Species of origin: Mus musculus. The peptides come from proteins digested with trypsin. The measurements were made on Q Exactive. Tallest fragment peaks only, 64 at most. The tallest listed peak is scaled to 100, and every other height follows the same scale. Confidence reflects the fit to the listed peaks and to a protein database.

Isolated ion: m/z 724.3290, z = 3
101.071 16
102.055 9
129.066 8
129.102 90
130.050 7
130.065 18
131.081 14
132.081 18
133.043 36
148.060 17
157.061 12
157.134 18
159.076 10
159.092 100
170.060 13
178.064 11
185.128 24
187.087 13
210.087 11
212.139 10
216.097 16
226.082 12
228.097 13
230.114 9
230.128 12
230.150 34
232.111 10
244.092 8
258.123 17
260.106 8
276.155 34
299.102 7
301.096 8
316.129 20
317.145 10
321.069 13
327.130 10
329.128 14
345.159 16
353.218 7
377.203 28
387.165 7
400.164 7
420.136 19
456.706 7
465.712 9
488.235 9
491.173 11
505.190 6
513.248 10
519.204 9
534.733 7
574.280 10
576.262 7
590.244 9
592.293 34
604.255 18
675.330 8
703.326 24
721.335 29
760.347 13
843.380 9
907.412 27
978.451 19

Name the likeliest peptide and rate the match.
LAC(+57.02)C(+57.02)VVGTSSSAAWESQTKE (0.99)

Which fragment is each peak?
ion	m/z
immonium Q	101.07
immonium E	102.06
y(1)-H2O	130.05
internal-GT-CO	131.08
immonium C(cam)	133.04
y(1)	148.06
a(2)	157.13
internal-GT	159.08
immonium W	159.09
b(2)	185.13
internal-TK-H2O	212.14
internal-SQ	216.10
internal-QT	230.11
internal-AW-CO	230.13
internal-TK	230.15
internal-C(+57.02)V-CO	232.11
internal-AW	258.12
internal-C(+57.02)V	260.11
y(2)	276.16
internal-WE	316.13
internal-SQT	317.15
internal-C(+57.02)C(+57.02)	321.07
b(3)	345.16
y(3)	377.20
internal-AWE	387.17
internal-C(+57.02)C(+57.02)V	420.14
y(4)-NH3	488.24
internal-AC(+57.02)C(+57.02)V	491.17
b(4)	505.19
internal-C(+57.02)C(+57.02)VV	519.20
y(5)-H2O	574.28
a(5)	576.26
y(5)	592.29
b(5)	604.26
a(6)	675.33
b(6)	703.33
y(6)	721.34
b(7)	760.35
b(8)-H2O	843.38
y(7)	907.41
y(8)	978.45